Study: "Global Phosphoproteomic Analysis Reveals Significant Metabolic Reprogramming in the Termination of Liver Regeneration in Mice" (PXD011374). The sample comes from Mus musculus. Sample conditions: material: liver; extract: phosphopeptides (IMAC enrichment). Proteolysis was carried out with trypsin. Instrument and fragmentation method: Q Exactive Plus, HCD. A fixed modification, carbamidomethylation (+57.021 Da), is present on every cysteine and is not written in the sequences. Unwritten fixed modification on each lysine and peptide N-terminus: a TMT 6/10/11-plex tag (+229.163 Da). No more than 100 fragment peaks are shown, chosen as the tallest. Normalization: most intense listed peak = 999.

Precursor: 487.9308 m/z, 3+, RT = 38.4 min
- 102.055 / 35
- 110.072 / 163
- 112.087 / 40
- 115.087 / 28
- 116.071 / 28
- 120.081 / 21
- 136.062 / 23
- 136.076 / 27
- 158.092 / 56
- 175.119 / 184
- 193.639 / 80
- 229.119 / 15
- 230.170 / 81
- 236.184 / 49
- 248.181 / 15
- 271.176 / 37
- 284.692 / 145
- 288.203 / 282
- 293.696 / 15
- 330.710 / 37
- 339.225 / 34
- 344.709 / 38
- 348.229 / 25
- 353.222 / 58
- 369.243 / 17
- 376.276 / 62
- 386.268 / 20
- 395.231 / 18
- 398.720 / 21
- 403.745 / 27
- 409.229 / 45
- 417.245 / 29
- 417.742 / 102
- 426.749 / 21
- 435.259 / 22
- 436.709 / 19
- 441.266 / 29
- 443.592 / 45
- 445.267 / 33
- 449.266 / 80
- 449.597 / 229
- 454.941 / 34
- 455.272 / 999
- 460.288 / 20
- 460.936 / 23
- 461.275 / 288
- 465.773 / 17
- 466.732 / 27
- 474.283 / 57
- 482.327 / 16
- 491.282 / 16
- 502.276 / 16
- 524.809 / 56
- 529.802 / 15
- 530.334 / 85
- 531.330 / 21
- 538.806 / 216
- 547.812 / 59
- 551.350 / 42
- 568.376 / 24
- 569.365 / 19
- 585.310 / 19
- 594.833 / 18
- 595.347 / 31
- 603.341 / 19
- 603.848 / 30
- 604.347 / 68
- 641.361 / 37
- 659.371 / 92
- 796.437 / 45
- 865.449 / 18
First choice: RLS[Phospho]HELELR
Probability correct: 0.99
Alternative assignments: n/a
Elemental formula: C57[13C]4H106N18[15N]O20P
Mass error: +0.1 ppm
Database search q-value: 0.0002
From protein: Spectrin beta chain (Sptbn2, Q68FG2)
Position in protein: 1572-1580
Taxon: Mus musculus
Annotation: [(102.06, "immonium E"), (110.07, "immonium H"), (112.09, "immonium R-NH3"), (158.09, "y1-NH3"), (175.12, "y1"), (193.64, "b1²⁺"), (230.17, "tag ion"), (271.18, "y2-NH3"), (284.69, "b3-H3PO4²⁺"), (288.20, "y2"), (353.22, "b4-H3PO4²⁺"), (386.27, "b1"), (398.72, "y6²⁺"), (417.25, "y3"), (417.74, "b5-H3PO4²⁺"), (455.27, "precursor-H3PO4³⁺"), (466.73, "b5²⁺"), (474.28, "b6-H3PO4²⁺"), (482.33, "b2-NH3"), (530.33, "y4"), (538.81, "b7-H3PO4²⁺"), (568.38, "b3-H3PO4"), (595.35, "b8-H3PO4²⁺"), (641.36, "y5-H2O"), (659.37, "y5"), (796.44, "y6"), (865.45, "y7-H3PO4")]